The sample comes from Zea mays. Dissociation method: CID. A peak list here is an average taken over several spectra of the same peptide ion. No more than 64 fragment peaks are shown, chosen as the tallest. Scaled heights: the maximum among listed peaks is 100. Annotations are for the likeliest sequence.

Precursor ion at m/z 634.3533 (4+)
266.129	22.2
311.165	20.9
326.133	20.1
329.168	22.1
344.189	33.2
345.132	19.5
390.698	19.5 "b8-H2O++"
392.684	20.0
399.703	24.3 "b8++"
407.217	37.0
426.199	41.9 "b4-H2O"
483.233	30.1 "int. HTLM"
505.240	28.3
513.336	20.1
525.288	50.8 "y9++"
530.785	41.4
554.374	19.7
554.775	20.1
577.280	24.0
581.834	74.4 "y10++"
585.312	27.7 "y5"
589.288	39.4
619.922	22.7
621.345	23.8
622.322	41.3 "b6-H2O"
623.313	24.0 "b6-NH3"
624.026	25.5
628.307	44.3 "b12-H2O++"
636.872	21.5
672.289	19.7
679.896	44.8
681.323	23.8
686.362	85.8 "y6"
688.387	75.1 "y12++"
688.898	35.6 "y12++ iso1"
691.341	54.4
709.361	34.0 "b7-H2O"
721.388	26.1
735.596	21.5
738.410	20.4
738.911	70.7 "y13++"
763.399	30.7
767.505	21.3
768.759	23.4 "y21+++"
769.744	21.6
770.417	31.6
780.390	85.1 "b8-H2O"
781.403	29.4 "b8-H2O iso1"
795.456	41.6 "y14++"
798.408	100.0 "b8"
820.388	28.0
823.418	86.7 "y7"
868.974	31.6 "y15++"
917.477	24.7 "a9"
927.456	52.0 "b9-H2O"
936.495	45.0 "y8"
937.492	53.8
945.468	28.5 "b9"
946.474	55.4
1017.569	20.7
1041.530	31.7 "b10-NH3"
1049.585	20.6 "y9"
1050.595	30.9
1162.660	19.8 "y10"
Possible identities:
1. ETGRPVSAFLTNVLLLHTLMGHK (99%)
Molecular formula: C114H188N32O31S; Residues whose order the peaks leave open: E1-T2, G3-A8, N12-V13, L19-K23